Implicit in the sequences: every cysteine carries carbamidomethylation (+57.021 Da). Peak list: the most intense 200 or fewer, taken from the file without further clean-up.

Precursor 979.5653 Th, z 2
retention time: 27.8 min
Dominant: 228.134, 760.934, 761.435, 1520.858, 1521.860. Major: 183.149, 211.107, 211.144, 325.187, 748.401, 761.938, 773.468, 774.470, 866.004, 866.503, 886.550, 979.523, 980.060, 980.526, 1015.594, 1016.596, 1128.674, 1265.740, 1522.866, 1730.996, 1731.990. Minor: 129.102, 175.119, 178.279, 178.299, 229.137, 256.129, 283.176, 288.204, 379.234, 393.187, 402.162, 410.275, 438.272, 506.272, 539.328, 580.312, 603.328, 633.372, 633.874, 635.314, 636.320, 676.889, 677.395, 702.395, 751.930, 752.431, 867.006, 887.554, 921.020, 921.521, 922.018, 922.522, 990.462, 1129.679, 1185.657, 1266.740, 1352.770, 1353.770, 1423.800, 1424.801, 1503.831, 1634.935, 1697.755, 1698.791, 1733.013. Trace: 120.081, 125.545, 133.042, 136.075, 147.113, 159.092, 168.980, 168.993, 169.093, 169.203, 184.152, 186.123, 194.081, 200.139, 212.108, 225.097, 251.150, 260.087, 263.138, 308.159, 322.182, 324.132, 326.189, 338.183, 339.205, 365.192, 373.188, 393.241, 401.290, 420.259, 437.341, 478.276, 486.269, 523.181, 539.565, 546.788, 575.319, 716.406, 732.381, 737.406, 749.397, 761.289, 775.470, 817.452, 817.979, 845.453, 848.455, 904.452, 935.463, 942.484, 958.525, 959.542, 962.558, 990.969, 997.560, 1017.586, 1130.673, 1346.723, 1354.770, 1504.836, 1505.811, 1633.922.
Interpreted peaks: y13 isotope at 1521.860; y13 at 1520.858; y13^2+ at 760.934; b2 at 228.134; y13^2+ isotope at 761.435; internal-PI-28 at 183.149; y6 at 773.468; y15^2+ isotope at 866.503; y8 at 1015.594; y15^2+ at 866.004; y13 2nd isotope at 1522.866; y15 isotope at 1731.990; b3 at 325.187; y15 at 1730.996; y13^2+ 2nd isotope at 761.938; y9 at 1128.674; y7 at 886.550; b2-17 at 211.107; y8 isotope at 1016.596; internal-PI at 211.144; y6 isotope at 774.470; y10 at 1265.740; y15^2+ 2nd isotope at 867.006; y16-17^2+ isotope at 922.018; y7 isotope at 887.554; y9 isotope at 1129.679; y11 at 1352.770; y16-17^2+ at 921.521; internal-PASHLE at 635.314; y1 at 175.119; y11 isotope at 1353.770; b4 at 438.272; y10 isotope at 1266.740; internal-PASH at 393.187; internal-PASHL at 506.272; y10^2+ isotope at 633.874; y11^2+ at 676.889; b2 isotope at 229.137; y12 at 1423.800; y12 isotope at 1424.801; y10^2+ at 633.372; y13-18^2+ at 751.930; y16-18^2+ at 921.020; internal-PAS at 256.129; y13-18^2+ isotope at 752.431; y2 at 288.204; internal-PIPA at 379.234; y13-17 at 1503.831; y16-17^2+ 2nd isotope at 922.522; internal-PIPASH at 603.328; internal-PASHLE isotope at 636.320; y11^2+ isotope at 677.395; a4 at 410.275; b11 at 1185.657; internal-PI-28 isotope at 184.152; b3 isotope at 326.189; F immonium at 120.081; internal-PFQ at 373.188; internal-QPI at 339.205; a2 at 200.139; y9 2nd isotope at 1130.673; internal-HL at 251.150; y13-17 isotope at 1504.836; b4-18 at 420.259; y11 2nd isotope at 1354.770; y3 at 401.290; internal-SH at 225.097; y6 2nd isotope at 775.470; internal-LPFQ at 486.269; b3-17 at 308.159; internal-SHL at 338.183
Top hit: VQPIPASHLELPFQIIR
Match probability: 0.99
Runners-up: nothing close
PTMs: none
Molecular formula: C92H148N24O23
Mass error: +0.6 ppm
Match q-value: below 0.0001

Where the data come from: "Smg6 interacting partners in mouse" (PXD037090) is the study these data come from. Sample species: Mus musculus. Conditions of this sample: material: chromatoid body from testis; genotype: control (Smg6 floxed, Ngn3-Cre negative); extract: DDX4 immunoprecipitation (chromatoid body isolation). The digest was prepared with trypsin. How were the spectra acquired? On LTQ Orbitrap Elite, using HCD.